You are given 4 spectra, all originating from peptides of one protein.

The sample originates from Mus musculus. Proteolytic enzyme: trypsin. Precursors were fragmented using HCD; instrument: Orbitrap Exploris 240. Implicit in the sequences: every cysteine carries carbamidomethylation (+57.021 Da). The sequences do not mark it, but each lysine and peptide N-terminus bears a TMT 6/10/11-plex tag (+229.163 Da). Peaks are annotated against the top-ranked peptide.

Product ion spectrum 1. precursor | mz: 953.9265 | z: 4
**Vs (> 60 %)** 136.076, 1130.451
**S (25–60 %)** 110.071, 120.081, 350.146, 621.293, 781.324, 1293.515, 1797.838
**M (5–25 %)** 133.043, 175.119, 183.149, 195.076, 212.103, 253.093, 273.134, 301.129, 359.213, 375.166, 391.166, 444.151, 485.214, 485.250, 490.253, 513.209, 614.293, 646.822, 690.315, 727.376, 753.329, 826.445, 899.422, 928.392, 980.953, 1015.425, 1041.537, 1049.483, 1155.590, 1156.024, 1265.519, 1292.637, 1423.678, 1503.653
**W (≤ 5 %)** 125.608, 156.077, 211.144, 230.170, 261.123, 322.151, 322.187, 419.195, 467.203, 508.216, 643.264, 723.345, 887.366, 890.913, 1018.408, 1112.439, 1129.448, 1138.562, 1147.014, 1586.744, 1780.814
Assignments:
- y_1 +R, 175.119
- y_2 +F, 322.187
- y_3 +Y, 485.250
- y_4 +E, 614.293
- y_5 +L, 727.376
- y_6 +V, 826.445
- y_8 +SQ, 1041.537
- y_10 +HN, 1292.637
- y_10 2+, 646.822
- y_11 +M, 1423.678
- y_12 +Y, 1586.744
- y_14 +PN, 1797.838
- y_14 2+, 899.422
- y_15 2+ +Y, 980.953
- y_16 2+ +H, 1049.483
- b_1 +E, 359.213
- b_2 +M, 490.253
- b_3 +M, 621.293
- b_4 +C, 781.324
- b_5 +F, 928.392
- b_6 +S, 1015.425
- b_7 +D, 1130.451
- b_8 +Y, 1293.515
- b_10 +PI, 1503.653
- y_9-NH3, 1138.562
- y_14-NH3, 1780.814
- y_14-NH3 2+, 890.913
- y_18-NH3 2+, 1147.014
- b_7-H2O, 1112.439
- a_4, 753.329
- a_8, 1265.519
- int. PI-CO, 183.149
- int. PI, 211.144
- int. PN, 212.103
- int. DH, 253.093
- int. YP, 261.123
- int. HY-CO, 273.134
- int. HY, 301.129
- int. PDH, 350.146
- int. YPN, 375.166
- int. HNSQ, 467.203
- int. PDHY, 513.209
- int. PNYMH, 643.264
- int. PIPDHY, 723.345
- H immonium, 110.071
- F immonium, 120.081
- C(cam) immonium, 133.043
- Y immonium, 136.076
- whole tag, 230.170
Assignment: EMMCFSDYPIPDHYPNYMHNSQVLEYFR (prob. 99%)

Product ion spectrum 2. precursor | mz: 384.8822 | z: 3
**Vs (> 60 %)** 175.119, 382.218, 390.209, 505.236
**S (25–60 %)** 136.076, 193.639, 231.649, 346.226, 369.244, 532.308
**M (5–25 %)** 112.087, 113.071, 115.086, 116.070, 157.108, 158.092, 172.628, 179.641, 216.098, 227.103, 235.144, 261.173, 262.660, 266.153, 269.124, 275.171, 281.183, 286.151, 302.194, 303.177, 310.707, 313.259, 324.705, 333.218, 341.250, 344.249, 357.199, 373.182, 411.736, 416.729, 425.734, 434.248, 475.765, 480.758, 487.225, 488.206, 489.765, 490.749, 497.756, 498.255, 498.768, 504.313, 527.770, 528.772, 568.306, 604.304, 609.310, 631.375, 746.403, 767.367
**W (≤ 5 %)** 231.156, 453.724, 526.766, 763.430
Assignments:
- y_1 +R, 175.119
- y_2 +Q, 303.177
- y_3 +S, 390.209
- y_4 +D, 505.236
- y_5 +V, 604.304
- y_6 +Y, 767.367
- b_1 2+ +R, 193.639
- b_2 2+ +Y, 275.171
- b_3 2+ +V, 324.705
- b_4 +D, 763.430
- b_4 2+, 382.218
- b_5 2+ +S, 425.734
- b_6 2+ +Q, 489.765
- y_1-H2O, 157.108
- y_1-NH3, 158.092
- y_2-NH3, 286.151
- y_3-NH3, 373.182
- y_4-H2O, 487.225
- y_4-NH3, 488.206
- b_2-NH3, 532.308
- b_3-NH3, 631.375
- b_4-NH3, 746.403
- b_5-H2O 2+, 416.729
- b_6-H2O 2+, 480.758
- int. SQ, 216.098
- R-NH3 immonium, 112.087
- Y immonium, 136.076
Assignment: RYVDSQR (prob. 99%)

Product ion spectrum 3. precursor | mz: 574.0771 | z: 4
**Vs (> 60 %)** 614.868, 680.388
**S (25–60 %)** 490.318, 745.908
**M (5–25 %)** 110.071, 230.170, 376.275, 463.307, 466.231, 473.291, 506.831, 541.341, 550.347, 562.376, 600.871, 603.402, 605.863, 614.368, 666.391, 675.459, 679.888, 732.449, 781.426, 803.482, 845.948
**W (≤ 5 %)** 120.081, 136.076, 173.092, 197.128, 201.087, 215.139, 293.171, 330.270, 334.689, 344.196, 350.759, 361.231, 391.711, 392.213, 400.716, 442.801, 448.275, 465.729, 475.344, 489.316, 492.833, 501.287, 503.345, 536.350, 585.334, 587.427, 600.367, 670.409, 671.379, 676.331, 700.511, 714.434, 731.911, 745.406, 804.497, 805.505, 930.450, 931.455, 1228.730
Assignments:
- y_1 +K, 376.275
- y_2 +N, 490.318
- y_3 +I, 603.402
- y_4 +E, 732.449
- y_5 +A, 803.482
- b_1 +K, 587.427
- b_2 +L, 700.511
- b_2 2+, 350.759
- b_4 2+ +PS, 442.801
- b_5 2+ +Q, 506.831
- b_6 2+ +S, 550.347
- b_7 +E, 1228.730
- b_7 2+, 614.868
- b_8 2+ +M, 680.388
- b_9 2+ +M, 745.908
- b_10 2+ +A, 781.426
- b_11 2+ +E, 845.948
- y_2-NH3, 473.291
- y_4-H2O, 714.434
- b_6-H2O 2+, 541.341
- b_7-H2O 2+, 605.863
- b_8-H2O 2+, 671.379
- int. AE-CO, 173.092
- int. AE, 201.087
- whole tag, 230.170
Assignment: KLPSQSEMMAEINK (prob. 99%)

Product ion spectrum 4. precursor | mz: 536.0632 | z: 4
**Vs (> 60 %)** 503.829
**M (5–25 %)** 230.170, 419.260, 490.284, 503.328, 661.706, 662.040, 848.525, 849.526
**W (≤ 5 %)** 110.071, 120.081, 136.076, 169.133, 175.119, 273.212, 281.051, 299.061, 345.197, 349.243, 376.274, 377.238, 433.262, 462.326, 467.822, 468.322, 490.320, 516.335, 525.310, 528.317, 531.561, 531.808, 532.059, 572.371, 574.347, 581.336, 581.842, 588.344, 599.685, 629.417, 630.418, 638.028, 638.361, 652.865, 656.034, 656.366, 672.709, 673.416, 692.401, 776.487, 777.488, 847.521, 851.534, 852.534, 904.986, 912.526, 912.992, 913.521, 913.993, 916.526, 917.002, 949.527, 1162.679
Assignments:
- y_1 +R, 175.119
- y_5 2+, 419.260
- y_8 +PVE, 1162.679
- y_8 2+, 581.842
- y_11 3+ +YKN, 599.685
- b_1 +D, 345.197
- b_3 2+ +YK, 433.262
- b_4 2+ +N, 490.284
- b_6 2+ +PV, 588.344
- b_7 2+ +E, 652.865
- y_3-NH3, 572.371
- y_4-NH3, 673.416
- y_6-NH3, 949.527
- precursor-H2O 4+, 531.561
- precursor-NH3 4+, 531.808
- F immonium, 120.081
- Y immonium, 136.076
- whole tag, 230.170
- precursor-NH3 4+ 13C, 532.059
Assignment: DYKNPVEFTGKR (prob. 99%)

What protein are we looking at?
Flavin-containing monooxygenase 5 (Fmo5, P97872).

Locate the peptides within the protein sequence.
EMMCFSDYPIPDHYPNYMHNSQVLEYFR (66-93), DYKNPVEFTGKR (176-187), KLPSQSEMMAEINK (398-411), RYVDSQR (419-425).

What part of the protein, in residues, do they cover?
covered=61; length=533 residues; coverage=11%